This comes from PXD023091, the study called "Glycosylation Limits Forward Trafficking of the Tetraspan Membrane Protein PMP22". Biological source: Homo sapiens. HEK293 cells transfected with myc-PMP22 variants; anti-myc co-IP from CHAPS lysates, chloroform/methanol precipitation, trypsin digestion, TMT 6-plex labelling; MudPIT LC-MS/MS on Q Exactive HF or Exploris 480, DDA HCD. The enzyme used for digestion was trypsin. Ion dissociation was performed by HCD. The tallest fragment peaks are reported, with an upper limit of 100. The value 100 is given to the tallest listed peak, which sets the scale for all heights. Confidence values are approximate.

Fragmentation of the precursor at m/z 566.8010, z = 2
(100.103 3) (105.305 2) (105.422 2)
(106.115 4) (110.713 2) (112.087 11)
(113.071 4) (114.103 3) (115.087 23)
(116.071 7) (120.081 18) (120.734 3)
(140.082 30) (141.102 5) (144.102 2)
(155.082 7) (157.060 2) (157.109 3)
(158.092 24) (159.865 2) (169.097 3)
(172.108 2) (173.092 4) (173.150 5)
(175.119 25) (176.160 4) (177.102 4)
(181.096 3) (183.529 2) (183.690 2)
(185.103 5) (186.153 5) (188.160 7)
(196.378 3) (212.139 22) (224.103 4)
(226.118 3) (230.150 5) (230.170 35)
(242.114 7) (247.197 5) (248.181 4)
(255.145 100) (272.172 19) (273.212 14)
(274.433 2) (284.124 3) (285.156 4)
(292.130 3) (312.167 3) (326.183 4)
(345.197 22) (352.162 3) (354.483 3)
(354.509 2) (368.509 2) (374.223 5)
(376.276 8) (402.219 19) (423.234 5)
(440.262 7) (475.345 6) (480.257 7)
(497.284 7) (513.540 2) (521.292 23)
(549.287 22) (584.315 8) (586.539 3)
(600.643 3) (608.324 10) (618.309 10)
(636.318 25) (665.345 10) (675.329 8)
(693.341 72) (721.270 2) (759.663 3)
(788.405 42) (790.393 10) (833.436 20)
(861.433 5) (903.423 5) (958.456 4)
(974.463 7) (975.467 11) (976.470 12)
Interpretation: (+229.16)-DGFSGPAPR
Confidence: very high
Lower-ranked matches: nothing close
PTMs: a TMT 6/10/11-plex tag on the N-terminus | Calculated mass: 1131.5876 Da | Cleavages seen: 8 of 8 | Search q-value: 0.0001
Fragment ions: 112.087 (immonium R-NH3), 120.081 (immonium F), 141.102 (internal PA-CO), 155.082 (internal GP), 157.109 (y1-H2O+), 158.092 (y1-NH3+), 169.097 (internal PA), 175.119 (y1+), 224.103 (internal SGP-H2O), 226.118 (internal GPA), 230.170 (whole tag), 242.114 (internal SGP), 255.145 (y2-NH3+), 272.172 (y2+), 292.130 (internal GFS), 326.183 (y3-NH3+), 345.197 (b1+), 374.223 (a2+), 402.219 (b2+), 423.234 (y4-NH3+), 440.262 (y4+), 480.257 (y5-NH3+), 497.284 (y5+), 521.292 (a3+), 549.287 (b3+), 584.315 (y6+), 608.324 (a4+), 618.309 (b4-H2O+), 636.318 (b4+), 665.345 (a5+), 675.329 (b5-H2O+), 693.341 (b5+), 788.405 (y8+), 790.393 (b6+), 833.436 (a7+), 861.433 (b7+)